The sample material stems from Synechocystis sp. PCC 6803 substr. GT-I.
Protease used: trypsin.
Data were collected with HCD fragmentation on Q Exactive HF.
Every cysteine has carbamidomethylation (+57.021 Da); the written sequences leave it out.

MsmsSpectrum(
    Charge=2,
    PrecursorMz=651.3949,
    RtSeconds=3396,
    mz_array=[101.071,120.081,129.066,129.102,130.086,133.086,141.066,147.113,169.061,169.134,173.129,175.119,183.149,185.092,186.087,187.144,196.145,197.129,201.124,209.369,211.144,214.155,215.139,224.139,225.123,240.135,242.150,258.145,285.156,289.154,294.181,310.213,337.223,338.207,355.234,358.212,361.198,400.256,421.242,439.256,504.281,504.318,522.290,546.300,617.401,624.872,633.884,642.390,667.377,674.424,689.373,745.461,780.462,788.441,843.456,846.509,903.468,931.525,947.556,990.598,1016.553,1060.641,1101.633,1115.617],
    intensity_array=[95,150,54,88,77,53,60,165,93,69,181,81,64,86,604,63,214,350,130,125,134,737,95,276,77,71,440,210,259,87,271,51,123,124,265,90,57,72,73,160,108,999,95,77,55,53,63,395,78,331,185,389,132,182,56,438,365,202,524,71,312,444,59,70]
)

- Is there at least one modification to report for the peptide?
  None to report.

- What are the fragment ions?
  - y1 +K, 147.113
- y2 +F, 294.181
- y4 +PL, 504.318
- y5 +L, 617.401
- y6 +G, 674.424
- y7 +A, 745.461
- y8 +T, 846.509
- y9 +T, 947.556
- y10 +L, 1060.641
- b2 +QL, 242.150
- b3 +L, 355.234
- y1-H2O, 129.102
- y1-NH3, 130.086
- b2-H2O, 224.139
- b2-NH3, 225.123
- b3-H2O, 337.223
- b3-NH3, 338.207
- b4-NH3, 439.256
- b7-H2O, 667.377
- b8-H2O, 780.462
- b10-H2O, 990.598
- a1, 101.071
- a2, 214.155
- parent-H2O++, 642.390
- int(AG), 129.066
- int(LP-CO), 183.149
- int(LT-CO), 187.144
- int(LT-H2O), 197.129
- int(LP), 211.144
- int(LT), 215.139
- int(PLF), 358.212
- immonium F, 120.081

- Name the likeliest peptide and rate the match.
  QLLTTAGLPLFK
Confidence: 0.99
Alternatives: none
Probably mixed in: ANVLDVSQLWR, 2+, precursor 650.85. Ions: y1 175.119, b2 186.087, b3 285.156, y2 361.198, y5 689.373, y6 788.441, y7 903.468, y8 1016.553, y9 1115.617